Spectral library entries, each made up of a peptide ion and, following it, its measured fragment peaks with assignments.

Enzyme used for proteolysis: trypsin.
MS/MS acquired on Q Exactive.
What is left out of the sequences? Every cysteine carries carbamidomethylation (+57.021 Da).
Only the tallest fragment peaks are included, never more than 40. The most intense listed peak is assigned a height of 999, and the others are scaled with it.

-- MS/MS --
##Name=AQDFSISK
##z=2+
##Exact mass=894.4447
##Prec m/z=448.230
m/e & INTENSITY & annotation \\
101.070 & 86 & Imm-Q \\
120.081 & 999 & Imm-F \\
129.066 & 145 &  \\
129.102 & 282 & y1-H2O \\
130.086 & 122 & y1-NH3 \\
136.075 & 112 &  \\
147.112 & 152 & y1 \\
149.023 & 136 &  \\
171.076 & 169 &  \\
175.118 & 278 &  \\
183.076 & 182 & b2-NH3 \\
189.086 & 123 &  \\
197.128 & 110 &  \\
200.102 & 119 & b2 \\
203.103 & 75 &  \\
215.138 & 399 &  \\
217.081 & 144 &  \\
221.128 & 71 &  \\
234.144 & 436 & y2 \\
235.107 & 117 &  \\
263.102 & 117 &  \\
315.176 & 118 &  \\
319.172 & 89 &  \\
331.091 & 145 &  \\
332.123 & 190 & internal-DFS-H2O \\
333.103 & 75 &  \\
347.228 & 89 & y3 \\
350.134 & 141 & internal-DFS \\
362.025 & 120 &  \\
402.245 & 96 &  \\
406.203 & 253 &  \\
434.263 & 104 & y4 \\
507.252 & 326 &  \\
549.312 & 175 &  \\
654.320 & 289 &  \\
678.355 & 269 &  \\
696.354 & 181 & y6 \\
721.043 & 153 &  \\
793.384 & 146 &  \\
807.381 & 82 & y7-NH3 \\
Certainty: highly likely, 95%

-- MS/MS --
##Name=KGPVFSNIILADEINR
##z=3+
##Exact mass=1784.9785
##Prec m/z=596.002
m/e & INTENSITY & annotation \\
102.054 & 109 & Imm-E \\
111.970 & 55 &  \\
120.081 & 176 & Imm-F \\
129.102 & 113 &  \\
130.065 & 124 &  \\
136.076 & 340 &  \\
157.134 & 60 &  \\
158.092 & 45 & y1-NH3 \\
175.119 & 301 & y1 \\
179.050 & 64 &  \\
185.164 & 207 &  \\
187.071 & 50 & internal-AD \\
213.159 & 73 &  \\
246.123 & 47 &  \\
272.134 & 142 & y2-NH3 \\
274.119 & 54 &  \\
289.162 & 60 & y2 \\
316.114 & 52 & internal-ADE \\
317.176 & 440 &  \\
376.196 & 54 &  \\
402.246 & 89 & y3 \\
429.199 & 51 & internal-LADE \\
529.312 & 62 & b5 \\
531.290 & 442 & y4 \\
646.315 & 491 & y5 \\
713.360 & 77 & b7-NH3 \\
717.354 & 859 & y6 \\
730.388 & 753 & b7 \\
782.350 & 54 &  \\
813.404 & 59 & y7-NH3 \\
815.477 & 83 & a8 \\
830.438 & 999 & y7 \\
843.475 & 847 & b8 \\
845.468 & 46 &  \\
943.514 & 98 & y8 \\
944.132 & 44 &  \\
944.500 & 65 &  \\
956.553 & 315 & b9 \\
1275.349 & 52 &  \\
1769.307 & 63 &  \\
Certainty: almost certain, 99%